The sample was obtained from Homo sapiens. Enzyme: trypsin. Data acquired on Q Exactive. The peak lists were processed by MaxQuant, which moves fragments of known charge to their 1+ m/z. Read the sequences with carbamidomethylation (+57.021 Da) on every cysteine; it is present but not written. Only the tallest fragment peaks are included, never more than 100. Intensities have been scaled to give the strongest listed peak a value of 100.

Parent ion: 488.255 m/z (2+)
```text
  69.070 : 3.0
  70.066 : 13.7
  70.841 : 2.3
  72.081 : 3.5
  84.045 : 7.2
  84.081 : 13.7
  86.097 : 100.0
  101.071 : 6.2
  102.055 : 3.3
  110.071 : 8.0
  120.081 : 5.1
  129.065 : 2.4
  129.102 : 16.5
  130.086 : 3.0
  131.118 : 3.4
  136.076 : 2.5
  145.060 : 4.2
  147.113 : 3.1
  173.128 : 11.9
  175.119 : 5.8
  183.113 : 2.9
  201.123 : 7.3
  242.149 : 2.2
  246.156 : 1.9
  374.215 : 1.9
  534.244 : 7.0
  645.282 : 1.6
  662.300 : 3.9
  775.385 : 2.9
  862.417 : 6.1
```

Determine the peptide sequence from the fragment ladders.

For the precursor at m/z 488.255 in charge state 2+, the neutral mass is 974.495 Da.

Take water plus a proton (19.018) as the start and read the y series from the C-terminus:
y1 175.119: +156.101 = R
y2 246.156: +71.037 = A
y3 374.215: +128.059 = Q
y4 534.244: +160.029 = C(+57.02)
y5 662.300: +128.056 = Q
y6 775.385: +113.085 = L/I
y7 862.417: +87.032 = S
From the end of the y ladder to the whole peptide (MH+): 113.09 = L/I

The peptide comes out as ISLQCQAR, calculated mass 974.497 Da. The mass differences alone cannot distinguish L from I.

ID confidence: 99%
Labelled peaks: Q-NH3 immonium at 84.045, L/I immonium at 86.097, Q immonium at 101.071, a2 at 173.128, y1 at 175.119, b2-H2O at 183.113, b2 at 201.123, LQ internal at 242.149, y2 at 246.156, y3 at 374.215, y4 at 534.244, y5-NH3 at 645.282, y5 at 662.300, y6 at 775.385, y7 at 862.417